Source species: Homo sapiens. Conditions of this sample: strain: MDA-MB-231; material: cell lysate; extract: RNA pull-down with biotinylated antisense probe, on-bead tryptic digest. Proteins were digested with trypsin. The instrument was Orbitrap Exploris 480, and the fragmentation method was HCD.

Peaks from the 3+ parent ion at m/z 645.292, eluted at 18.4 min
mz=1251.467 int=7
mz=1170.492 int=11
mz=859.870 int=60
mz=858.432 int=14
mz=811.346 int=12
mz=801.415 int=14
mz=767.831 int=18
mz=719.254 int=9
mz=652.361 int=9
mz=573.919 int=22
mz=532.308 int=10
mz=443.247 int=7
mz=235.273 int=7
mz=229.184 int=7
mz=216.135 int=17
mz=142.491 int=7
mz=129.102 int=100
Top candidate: SKPSSSEEDEGPGDKQEK - 0.90
Modifications: none | Share of listed intensity explained: 74% | From protein: DNA repair protein complementing XP-C cells (XPC, Q01831) | Protein positions: 394-411 | Observed mass: 1932.854 Da
Peak identities: 129.102 [y1-H2O], 216.135 [b2], 532.308 [y4], 767.831 [y14^2], 801.415 [y7], 811.346 [y15^2], 858.432 [y8], 859.870 [y16^2]